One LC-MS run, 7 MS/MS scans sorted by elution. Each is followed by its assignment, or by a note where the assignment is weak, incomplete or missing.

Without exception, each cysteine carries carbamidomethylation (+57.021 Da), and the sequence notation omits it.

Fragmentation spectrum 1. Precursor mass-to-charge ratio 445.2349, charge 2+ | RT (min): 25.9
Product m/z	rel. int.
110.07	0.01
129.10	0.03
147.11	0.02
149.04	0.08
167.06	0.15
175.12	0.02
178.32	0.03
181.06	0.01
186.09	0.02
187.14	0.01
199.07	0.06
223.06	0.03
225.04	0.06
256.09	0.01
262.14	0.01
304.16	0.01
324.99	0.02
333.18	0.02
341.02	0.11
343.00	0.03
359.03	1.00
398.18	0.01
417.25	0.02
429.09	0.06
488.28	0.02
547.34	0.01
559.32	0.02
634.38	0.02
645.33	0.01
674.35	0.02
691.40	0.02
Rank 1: ANAWIADK at M+1 (leaning)
Marked peaks:
- 129.10: y1-H2O
- 147.11: y1
- 186.09: b2
- 262.14: y2
- 333.18: y3

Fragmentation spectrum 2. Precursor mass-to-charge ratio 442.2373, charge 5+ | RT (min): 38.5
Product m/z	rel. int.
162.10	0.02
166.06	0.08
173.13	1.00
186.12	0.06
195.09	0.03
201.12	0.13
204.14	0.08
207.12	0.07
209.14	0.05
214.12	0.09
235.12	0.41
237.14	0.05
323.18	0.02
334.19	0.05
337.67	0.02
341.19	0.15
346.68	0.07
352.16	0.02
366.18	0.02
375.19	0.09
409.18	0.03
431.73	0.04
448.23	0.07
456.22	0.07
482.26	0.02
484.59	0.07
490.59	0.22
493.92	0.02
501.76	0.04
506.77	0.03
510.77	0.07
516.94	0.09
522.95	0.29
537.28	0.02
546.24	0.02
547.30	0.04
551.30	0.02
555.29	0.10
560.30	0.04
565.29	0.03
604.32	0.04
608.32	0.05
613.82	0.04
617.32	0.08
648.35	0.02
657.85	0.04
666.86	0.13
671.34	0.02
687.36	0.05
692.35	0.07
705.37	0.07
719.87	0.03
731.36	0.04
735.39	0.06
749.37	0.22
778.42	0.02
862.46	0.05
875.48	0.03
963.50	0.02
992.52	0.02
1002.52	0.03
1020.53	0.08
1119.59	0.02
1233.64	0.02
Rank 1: not identified

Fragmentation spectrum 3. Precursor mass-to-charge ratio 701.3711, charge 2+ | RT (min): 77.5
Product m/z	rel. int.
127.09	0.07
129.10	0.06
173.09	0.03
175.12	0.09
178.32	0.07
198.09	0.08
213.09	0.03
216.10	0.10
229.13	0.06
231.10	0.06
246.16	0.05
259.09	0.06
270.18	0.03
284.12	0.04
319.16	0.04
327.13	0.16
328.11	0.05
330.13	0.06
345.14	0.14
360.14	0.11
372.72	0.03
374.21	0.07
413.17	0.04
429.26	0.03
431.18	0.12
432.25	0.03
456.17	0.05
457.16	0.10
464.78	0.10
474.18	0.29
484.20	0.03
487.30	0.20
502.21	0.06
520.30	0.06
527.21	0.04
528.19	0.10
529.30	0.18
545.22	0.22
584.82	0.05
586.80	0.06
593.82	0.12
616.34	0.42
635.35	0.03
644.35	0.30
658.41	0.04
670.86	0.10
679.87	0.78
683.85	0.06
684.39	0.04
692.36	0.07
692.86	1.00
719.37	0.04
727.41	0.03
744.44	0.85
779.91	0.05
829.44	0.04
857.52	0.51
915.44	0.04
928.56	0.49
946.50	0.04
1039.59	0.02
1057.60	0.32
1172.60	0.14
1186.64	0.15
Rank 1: [Carbamyl]-ATEEAIKELQAR (leaning)
Marked peaks:
- 175.12: y1
- 198.09: b2-H2O
- 213.09: internal TE-H2O
- 216.10: b2
- 229.13: y2-NH3
- 231.10: internal TE
- 246.16: y2
- 259.09: internal EE
- 327.13: b3-H2O
- 330.13: internal EEA
- 345.14: b3
- 360.14: internal TEE
- 372.72: y6²⁺
- 374.21: y3
- 429.26: y7²⁺
- 431.18: internal TEEA
- 456.17: b4-H2O
- 464.78: y8²⁺
- 474.18: b4
- 487.30: y4
- 520.30: y9-H2O²⁺
- 527.21: b5-H2O
- 529.30: y9²⁺
- 545.22: b5
- 584.82: y10-H2O²⁺
- 593.82: y10²⁺
- 616.34: y5
- 635.35: y11-H2O²⁺
- 644.35: y11²⁺
- 692.36: parent-H2O²⁺
- 692.86: parent-NH3²⁺
- 727.41: y6-NH3
- 744.44: y6
- 857.52: y7
- 915.44: b8
- 928.56: y8
- 1039.59: y9-H2O
- 1057.60: y9
- 1186.64: y10

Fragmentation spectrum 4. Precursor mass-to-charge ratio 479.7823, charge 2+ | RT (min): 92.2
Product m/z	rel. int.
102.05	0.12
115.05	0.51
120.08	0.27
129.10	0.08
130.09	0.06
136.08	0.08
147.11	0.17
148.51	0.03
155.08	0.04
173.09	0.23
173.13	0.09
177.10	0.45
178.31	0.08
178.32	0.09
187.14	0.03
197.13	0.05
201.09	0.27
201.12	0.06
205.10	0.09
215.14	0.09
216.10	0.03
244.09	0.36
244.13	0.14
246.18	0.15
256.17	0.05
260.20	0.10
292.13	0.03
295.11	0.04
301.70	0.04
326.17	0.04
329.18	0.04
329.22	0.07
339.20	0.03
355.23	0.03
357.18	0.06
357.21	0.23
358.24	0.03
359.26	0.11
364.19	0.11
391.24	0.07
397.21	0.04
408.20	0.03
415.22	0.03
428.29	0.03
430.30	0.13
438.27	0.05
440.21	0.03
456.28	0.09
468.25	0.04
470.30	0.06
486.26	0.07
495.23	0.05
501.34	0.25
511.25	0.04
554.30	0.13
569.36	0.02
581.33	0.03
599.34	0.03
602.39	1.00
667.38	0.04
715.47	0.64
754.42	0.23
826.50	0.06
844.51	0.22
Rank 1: [Carbamyl]-AEITAALVK (fairly confident)
Explained intensity: 63% | Bond coverage: 8 of 8 | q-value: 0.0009
Marked peaks:
- 102.05: Imm-E
- 115.05: b1
- 129.10: y1-H2O
- 130.09: y1-NH3
- 147.11: y1
- 155.08: internal TA-H2O
- 173.09: internal TA
- 187.14: internal IT-CO
- 197.13: internal IT-H2O
- 215.14: internal IT
- 216.10: a2
- 244.09: b2
- 244.13: internal TAA
- 246.18: y2
- 256.17: internal AAL
- 301.70: y6²⁺
- 329.18: a3
- 355.23: internal AALV
- 357.18: b3
- 357.21: internal ITAA
- 358.24: y7²⁺
- 359.26: y3
- 415.22: internal EITA
- 430.30: y4
- 440.21: b4-H2O
- 501.34: y5
- 511.25: b5-H2O
- 602.39: y6
- 715.47: y7
- 826.50: y8-H2O
- 844.51: y8

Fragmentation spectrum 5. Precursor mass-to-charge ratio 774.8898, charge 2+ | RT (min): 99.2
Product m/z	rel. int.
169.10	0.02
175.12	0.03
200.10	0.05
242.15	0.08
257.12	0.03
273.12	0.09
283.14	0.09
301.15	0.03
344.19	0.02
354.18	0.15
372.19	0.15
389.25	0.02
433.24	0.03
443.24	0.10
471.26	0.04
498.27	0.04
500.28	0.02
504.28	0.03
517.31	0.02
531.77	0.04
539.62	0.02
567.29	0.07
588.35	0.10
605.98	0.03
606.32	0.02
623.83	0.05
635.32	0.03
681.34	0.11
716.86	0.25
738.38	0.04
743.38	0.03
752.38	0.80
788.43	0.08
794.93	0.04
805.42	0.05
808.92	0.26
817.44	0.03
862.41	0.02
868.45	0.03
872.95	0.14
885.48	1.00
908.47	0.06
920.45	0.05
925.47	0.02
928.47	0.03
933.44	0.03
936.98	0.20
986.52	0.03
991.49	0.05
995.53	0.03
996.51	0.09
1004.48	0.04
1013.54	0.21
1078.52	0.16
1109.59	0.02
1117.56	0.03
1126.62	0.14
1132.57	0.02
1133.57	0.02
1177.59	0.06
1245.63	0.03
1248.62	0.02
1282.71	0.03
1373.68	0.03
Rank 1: [Carbamyl]-GVTAVSADGLMAGGATK (fairly confident)
Explained intensity: 18% | Bond coverage: 10 of 16 | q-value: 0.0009
Marked peaks:
- 200.10: b2
- 283.14: b3-H2O
- 301.15: b3
- 344.19: a4
- 354.18: b4-H2O
- 372.19: b4
- 433.24: y5
- 471.26: b5
- 504.28: y6
- 635.32: y7
- 805.42: y9
- 920.45: y10
- 991.49: y11
- 1078.52: y12
- 1177.59: y13
- 1248.62: y14

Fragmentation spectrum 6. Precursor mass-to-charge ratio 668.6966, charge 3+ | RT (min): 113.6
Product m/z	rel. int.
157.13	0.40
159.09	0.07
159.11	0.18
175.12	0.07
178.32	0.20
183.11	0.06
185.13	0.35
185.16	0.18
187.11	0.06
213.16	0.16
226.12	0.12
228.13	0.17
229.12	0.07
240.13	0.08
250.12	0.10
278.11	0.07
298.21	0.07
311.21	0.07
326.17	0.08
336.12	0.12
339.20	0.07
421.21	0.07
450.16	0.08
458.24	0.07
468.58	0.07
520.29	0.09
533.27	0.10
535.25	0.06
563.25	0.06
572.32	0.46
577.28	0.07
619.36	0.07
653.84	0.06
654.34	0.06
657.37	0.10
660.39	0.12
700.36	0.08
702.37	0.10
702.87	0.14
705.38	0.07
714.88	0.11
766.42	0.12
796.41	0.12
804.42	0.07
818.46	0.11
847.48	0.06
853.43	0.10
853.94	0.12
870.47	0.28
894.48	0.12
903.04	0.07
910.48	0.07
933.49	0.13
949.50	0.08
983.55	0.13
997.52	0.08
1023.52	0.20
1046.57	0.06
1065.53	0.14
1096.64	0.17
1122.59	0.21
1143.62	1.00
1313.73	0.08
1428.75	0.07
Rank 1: ALLNYDGLPLDIKESVDK at M+1 (confident)
Explained intensity: 52% | Bond coverage: 11 of 17 | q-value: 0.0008
Marked peaks:
- 157.13: a2
- 159.11: internal SV-CO
- 185.13: b2
- 187.11: internal SV
- 228.13: internal LN
- 229.12: internal LD
- 250.12: internal NY-CO
- 278.11: internal NY
- 298.21: b3
- 326.17: internal PLD
- 336.12: internal YDG
- 450.16: internal NYDG
- 572.32: y10²⁺
- 577.28: y5
- 657.37: y12²⁺
- 705.38: y6
- 714.88: y13²⁺
- 796.41: y14²⁺
- 818.46: y7
- 853.43: y15²⁺
- 853.94: y15²⁺ isotope
- 933.49: y8
- 1046.57: y9
- 1143.62: y10
- 1313.73: y12
- 1428.75: y13

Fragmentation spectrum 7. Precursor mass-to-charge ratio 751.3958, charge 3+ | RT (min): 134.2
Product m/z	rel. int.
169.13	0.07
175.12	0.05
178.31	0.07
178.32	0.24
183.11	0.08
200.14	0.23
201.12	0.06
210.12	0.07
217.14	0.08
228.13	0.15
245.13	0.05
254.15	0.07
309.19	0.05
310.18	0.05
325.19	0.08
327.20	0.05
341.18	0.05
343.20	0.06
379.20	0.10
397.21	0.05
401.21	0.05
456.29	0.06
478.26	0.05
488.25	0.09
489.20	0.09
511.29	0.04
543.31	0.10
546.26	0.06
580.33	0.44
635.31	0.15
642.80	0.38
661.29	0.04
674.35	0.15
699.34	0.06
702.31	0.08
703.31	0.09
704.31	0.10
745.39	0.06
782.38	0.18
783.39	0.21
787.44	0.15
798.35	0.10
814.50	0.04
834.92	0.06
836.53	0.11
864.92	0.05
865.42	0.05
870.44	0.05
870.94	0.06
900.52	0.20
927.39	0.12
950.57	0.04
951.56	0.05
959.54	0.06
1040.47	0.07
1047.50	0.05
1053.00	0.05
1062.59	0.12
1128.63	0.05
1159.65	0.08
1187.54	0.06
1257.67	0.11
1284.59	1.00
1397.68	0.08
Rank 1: QVVSVAASLIPFLEHDDANRA (confident)
Explained intensity: 48% | Bond coverage: 12 of 20 | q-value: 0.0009
Marked peaks:
- 183.11: internal SL-H2O
- 200.14: a2
- 201.12: internal SL
- 210.12: b2-H2O
- 228.13: b2
- 245.13: internal PF
- 309.19: b3-H2O
- 310.18: b3-NH3
- 327.20: b3
- 343.20: internal AASL
- 397.21: b4-NH3
- 546.26: y5
- 642.80: y11²⁺
- 661.29: y6
- 699.34: y12²⁺
- 745.39: parent-H2O³⁺
- 787.44: b15-H2O²⁺
- 798.35: y7
- 834.92: y15²⁺
- 870.44: y16²⁺
- 870.94: y16²⁺ isotope
- 927.39: y8
- 950.57: b10-H2O
- 951.56: b10-H2O isotope
- 1040.47: y9
- 1187.54: y10
- 1284.59: y11
- 1397.68: y12

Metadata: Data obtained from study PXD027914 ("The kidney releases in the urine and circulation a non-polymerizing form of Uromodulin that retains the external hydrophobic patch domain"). Experimental condition: organism: Homo sapiens; method: Orbitrap Fusion Lumos, trypsin digest, EThcD. Digest: trypsin. Tandem mass spectra were obtained by HCD.